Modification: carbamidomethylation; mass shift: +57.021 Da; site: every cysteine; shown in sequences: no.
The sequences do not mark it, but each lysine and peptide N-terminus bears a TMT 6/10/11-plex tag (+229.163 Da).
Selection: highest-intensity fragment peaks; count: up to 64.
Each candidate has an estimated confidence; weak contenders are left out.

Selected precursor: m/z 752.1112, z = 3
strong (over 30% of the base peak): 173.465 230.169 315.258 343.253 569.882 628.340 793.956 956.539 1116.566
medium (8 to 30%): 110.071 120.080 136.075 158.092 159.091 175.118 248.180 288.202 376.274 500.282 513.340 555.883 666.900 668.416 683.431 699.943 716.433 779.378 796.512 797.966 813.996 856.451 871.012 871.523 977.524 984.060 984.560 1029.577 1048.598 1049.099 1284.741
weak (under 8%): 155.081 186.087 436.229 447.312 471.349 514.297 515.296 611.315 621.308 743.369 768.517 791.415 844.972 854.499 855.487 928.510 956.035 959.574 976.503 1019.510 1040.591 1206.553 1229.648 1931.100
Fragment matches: y14++ 956.54, intact tag 230.17, b1+ 343.25, y9+ 1116.57, y5+ 628.34, b6++ 569.88, a1+ 315.26, y11++ 793.96, b10++ 814.00, y1+ 175.12, y2+ 288.20, b4+ 668.42, b5++ 513.34, int(PLDKI) 796.51, immonium Y 136.08, b13++ M+1 984.56, b8++ 699.94, y1-NH3+ 158.09, b13++ 984.06, int(PLDK) 683.43, b11++ 871.01, y7+ 856.45, y4+ 514.30, y6+ 743.37, y10+ 1229.65, y8+ 1019.51, y5-NH3+ 611.32, int(KI) 471.35
Suggested sequence: IPLDKIPYIDNPELR (0.99)
Formula: C99[13C]8H174N22[15N]2O28
Monoisotopic mass: 2253.3138 Da
Precursor error: -0.9 ppm
Backbone bonds with an ion: 11 of 14
Source protein: DUF431 domain-containing protein (CTHT_0063250, G0SEC4)
Neutral mass: 2253.312 Da

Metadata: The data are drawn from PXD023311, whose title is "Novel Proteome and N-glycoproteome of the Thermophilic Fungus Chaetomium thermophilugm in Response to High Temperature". The sample material stems from Thermochaetoides thermophila. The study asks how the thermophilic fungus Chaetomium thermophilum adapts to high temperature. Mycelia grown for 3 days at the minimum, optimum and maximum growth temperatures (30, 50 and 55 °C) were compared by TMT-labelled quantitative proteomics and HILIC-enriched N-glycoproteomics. Experimental condition: strain: CGMCC 3.17990; material: mycelium; medium: CCM medium; time: 3 days growth; temperature: 30, 50 and 55 °C mixed in one TMT set; fraction: 12. Proteolysis was carried out with trypsin. For these measurements the instrument was Q Exactive Plus and fragmentation was done by HCD.